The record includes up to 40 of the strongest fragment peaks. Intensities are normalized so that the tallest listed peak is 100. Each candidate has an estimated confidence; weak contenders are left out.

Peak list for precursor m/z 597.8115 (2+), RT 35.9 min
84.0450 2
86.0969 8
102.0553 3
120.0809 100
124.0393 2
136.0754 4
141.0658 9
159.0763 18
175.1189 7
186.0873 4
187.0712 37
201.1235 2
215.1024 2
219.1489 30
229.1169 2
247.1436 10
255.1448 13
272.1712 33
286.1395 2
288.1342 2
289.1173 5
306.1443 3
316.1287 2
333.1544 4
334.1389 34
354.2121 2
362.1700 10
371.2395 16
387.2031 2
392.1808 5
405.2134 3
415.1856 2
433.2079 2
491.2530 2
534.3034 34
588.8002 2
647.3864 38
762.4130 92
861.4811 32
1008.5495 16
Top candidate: GEFVDLYVPR (confidence 0.99)
Modified residues: none | Calculated mass: 1193.6081 Da | Error: +0.3 ppm | Intensity explained: 95% | Bond coverage: 8 of 9 | Neutral mass: 1193.608 Da | Order not shown by the fragments: G1-E2
Matched peaks: 120.0809 [Imm-F]; 762.4130 [y6]; 647.3864 [y5]; 187.0712 [b2]; 534.3034 [y4]; 334.1389 [b3]; 272.1712 [y2]; 861.4811 [y7]; 219.1489 [internal FV-CO]; 159.0763 [a2]; 371.2395 [y3]; 1008.5495 [y8]; 255.1448 [y2-NH3]; 247.1436 [internal FV]; 362.1700 [internal FVD]; 86.0969 [Imm-L/I]; 175.1189 [y1]; 392.1808 [internal DLY]; 136.0754 [Imm-Y]; 405.2134 [a4]; 306.1443 [a3]; 102.0553 [Imm-E]; 229.1169 [internal DL]; 316.1287 [b3-H2O]; 433.2079 [b4]; 588.8002 [p-H2O++]; 491.2530 [internal VDLY]; 215.1024 [internal VD]; 354.2121 [y3-NH3]; 84.0450 [Imm-E-H2O]; 201.1235 [internal DL-CO]

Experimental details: The specimen is from Homo sapiens. Sample details: run type: fraction series; strain: Hep3B; material: cells; health: hepatocellular carcinoma; method: Q Exactive, data-dependent LC-MS/MS; fraction: fraction 4. The peptide ions were fragmented by HCD.